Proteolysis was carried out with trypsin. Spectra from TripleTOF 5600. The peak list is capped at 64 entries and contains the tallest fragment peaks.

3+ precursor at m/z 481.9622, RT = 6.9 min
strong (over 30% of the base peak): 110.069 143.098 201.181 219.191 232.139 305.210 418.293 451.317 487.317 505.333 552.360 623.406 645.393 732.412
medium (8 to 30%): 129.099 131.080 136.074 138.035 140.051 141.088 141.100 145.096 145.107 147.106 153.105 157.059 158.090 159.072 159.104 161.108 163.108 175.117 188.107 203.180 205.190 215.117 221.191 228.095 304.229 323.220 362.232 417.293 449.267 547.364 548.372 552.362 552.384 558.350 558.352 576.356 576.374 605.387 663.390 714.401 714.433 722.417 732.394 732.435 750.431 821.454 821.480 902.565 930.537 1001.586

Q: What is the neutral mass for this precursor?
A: Neutral mass: 1442.865 Da; formula: (m/z − 1.00728) × 3.

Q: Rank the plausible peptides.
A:
#1 (itraq8)-LSASSAATK(itraq8) - confident, 99%

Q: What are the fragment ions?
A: 418.293: b1; 451.317: y1; 487.317: b2-H2O; 505.333: b2; 548.372: a3; 552.362: y2; 558.352: b3-H2O; 576.374: b3; 605.387: y3-H2O; 623.406: y3; 645.393: b4-H2O; 663.390: b4; 732.412: b5-H2O; 750.431: b5; 821.480: b6